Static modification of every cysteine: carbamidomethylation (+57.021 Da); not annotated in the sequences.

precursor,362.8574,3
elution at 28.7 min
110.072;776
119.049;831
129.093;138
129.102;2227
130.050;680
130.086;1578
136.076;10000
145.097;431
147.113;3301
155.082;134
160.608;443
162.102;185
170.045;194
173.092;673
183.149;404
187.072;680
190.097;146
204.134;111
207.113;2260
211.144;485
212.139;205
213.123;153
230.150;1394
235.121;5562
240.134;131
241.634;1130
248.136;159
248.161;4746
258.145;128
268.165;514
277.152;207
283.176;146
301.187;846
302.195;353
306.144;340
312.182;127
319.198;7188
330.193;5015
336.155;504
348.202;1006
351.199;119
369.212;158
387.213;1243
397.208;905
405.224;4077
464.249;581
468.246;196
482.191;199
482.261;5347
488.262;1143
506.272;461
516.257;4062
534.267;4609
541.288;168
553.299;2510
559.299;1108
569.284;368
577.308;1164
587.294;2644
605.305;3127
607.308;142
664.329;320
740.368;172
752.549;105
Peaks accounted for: 147.113 is y1 +K; 248.161 is y2 +T; 319.198 is y3 +A; 482.261 is y4 +Y; 241.634 is y4 2+; 553.299 is y5 +A; 277.152 is y5 2+; 235.121 is b2 +HP; 348.202 is b3 +L; 405.224 is b4 +G; 534.267 is b5 +E; 605.305 is b6 +A; 129.102 is y1-H2O; 130.086 is y1-NH3; 230.150 is y2-H2O; 301.187 is y3-H2O; 464.249 is y4-H2O; 664.329 is y6-H2O; 330.193 is b3-H2O; 387.213 is b4-H2O; 516.257 is b5-H2O; 587.294 is b6-H2O; 506.272 is a5; 577.308 is a6; 145.097 is internal-AT-CO; 155.082 is internal-AT-H2O; 173.092 is internal-AT; 183.149 is internal-PL-CO; 187.072 is internal-GE; 211.144 is internal-PL; 268.165 is internal-PLG; 306.144 is internal-AYA; 336.155 is internal-YAT; 397.208 is internal-PLGE; 468.246 is internal-PLGEA; 110.072 is immonium H; 136.076 is immonium Y
Rank 1: HPLGEAYATK, 99%
Molecular formula: C49H75N13O15
Calculated monoisotopic mass: 1085.5506 Da
Error: -0.2 ppm
Explained intensity: 89%
Source protein: Haloacid dehalogenase-like hydrolase domain-containing protein 3 (HDHD3, Q9BSH5)
Species: Homo sapiens
Measured neutral mass: 1085.550 Da

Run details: This one is from Homo sapiens. Proteolysis: trypsin. Frag. method: HCD.